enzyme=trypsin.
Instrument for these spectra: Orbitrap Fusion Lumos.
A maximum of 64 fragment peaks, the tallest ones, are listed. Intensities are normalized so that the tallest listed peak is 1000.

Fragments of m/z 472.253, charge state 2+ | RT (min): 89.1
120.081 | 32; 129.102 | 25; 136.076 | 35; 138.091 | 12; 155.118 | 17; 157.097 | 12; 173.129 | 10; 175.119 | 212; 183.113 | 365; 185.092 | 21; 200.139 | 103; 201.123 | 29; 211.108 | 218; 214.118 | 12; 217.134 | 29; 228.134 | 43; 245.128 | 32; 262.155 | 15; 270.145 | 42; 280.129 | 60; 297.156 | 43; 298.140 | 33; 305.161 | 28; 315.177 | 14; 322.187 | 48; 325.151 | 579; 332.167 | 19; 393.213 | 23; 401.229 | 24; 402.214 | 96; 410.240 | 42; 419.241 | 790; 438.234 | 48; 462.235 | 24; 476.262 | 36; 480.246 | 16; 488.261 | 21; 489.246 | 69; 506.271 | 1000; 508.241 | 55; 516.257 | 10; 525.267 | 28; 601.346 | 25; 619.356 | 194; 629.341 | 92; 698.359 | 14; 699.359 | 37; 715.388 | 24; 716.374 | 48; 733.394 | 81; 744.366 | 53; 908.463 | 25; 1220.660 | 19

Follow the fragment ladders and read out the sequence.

The precursor ion at m/z 472.253 carries charge 2+, so its neutral mass is 942.491 Da.

y series from the C-terminal end, starting value H2O + H+ (19.018):
y1 175.119: +156.101 = R
y2 322.187: +147.068 = F
y3 419.241: +97.054 = P
y4 506.271: +87.030 = S
y5 619.356: +113.085 = L/I
y6 733.394: +114.038 = N
Spacing between the final y ion and MH+: 210.10 = a gap, left open

b ladder from the N-terminus, baseline proton = 1.007:
b 211.108: +210.101 = a gap, left open
b 325.151: +114.043 = N
b 438.234: +113.083 = L/I
b 525.267: +87.033 = S
From the last b ion to the whole peptide (MH+, less water): 400.22 = a gap, left open

That gives (210.101 Da)NLSPFR; these steps do not settle the rest. L is written for L/I.

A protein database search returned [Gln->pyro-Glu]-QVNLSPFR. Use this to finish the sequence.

[Gln->pyro-Glu]-QV weighs 210.100, for the gap of 210.101.
The whole peptide comes to 942.492 Da, against 942.491 measured.

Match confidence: secure
Annotation: y1 (175.12), y2 (322.19), y3 (419.24), y4 (506.27), y5 (619.36), y6 (733.39), b2 (211.11), b3 (325.15), b4 (438.23), b5 (525.27), y2-NH3 (305.16), y3-H2O (401.23), y3-NH3 (402.21), y4-H2O (488.26), y4-NH3 (489.25), y4-NH3(2+) (245.13), y5-H2O (601.35), y6-H2O (715.39), y6-NH3 (716.37), b5-NH3 (508.24), a2 (183.11), a3 (297.16), a4 (410.24), internal SP-CO (157.10), internal LS-CO (173.13), internal SP (185.09), internal NL-CO (200.14), internal LS (201.12), internal VN (214.12), internal NL (228.13), immonium F (120.08)